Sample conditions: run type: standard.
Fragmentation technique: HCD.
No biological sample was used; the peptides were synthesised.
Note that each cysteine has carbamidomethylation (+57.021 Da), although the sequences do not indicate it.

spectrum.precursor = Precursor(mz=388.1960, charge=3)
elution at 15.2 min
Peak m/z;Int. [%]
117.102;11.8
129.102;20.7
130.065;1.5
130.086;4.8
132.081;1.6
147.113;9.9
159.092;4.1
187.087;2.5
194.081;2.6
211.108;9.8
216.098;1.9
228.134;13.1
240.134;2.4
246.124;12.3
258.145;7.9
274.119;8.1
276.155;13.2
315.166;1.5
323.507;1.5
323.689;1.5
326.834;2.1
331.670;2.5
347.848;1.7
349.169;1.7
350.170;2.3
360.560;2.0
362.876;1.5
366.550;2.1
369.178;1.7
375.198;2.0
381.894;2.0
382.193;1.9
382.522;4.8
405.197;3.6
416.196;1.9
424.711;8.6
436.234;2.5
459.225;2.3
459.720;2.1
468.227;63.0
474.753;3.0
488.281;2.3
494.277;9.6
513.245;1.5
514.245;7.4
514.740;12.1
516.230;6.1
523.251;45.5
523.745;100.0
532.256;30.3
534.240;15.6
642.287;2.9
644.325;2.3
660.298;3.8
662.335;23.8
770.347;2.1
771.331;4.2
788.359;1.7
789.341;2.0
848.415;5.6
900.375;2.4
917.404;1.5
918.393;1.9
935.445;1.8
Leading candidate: VQSWKEEEK
How sure: 0.99
Chemical formula: C51H79N13O18; Share of listed intensity explained: 80%; Measured neutral mass: 1161.566 Da
Marked peaks:
m/z 147.113: y1
m/z 276.155: y2
m/z 405.197: y3
m/z 534.240: y4
m/z 662.335: y5
m/z 331.670: y5²⁺
m/z 848.415: y6
m/z 424.711: y6²⁺
m/z 935.445: y7
m/z 468.227: y7²⁺
m/z 532.256: y8²⁺
m/z 228.134: b2
m/z 315.166: b3
m/z 129.102: y1-H2O
m/z 130.086: y1-NH3
m/z 258.145: y2-H2O
m/z 516.230: y4-H2O
m/z 644.325: y5-H2O
m/z 416.196: y6-NH3²⁺
m/z 459.225: y7-H2O²⁺
m/z 523.251: y8-H2O²⁺
m/z 523.745: y8-NH3²⁺
m/z 211.108: b2-NH3
m/z 382.193: p-H2O³⁺
m/z 382.522: p-NH3³⁺
m/z 216.098: int QS
m/z 246.124: int SW-CO
m/z 274.119: int SW
m/z 159.092: immonium W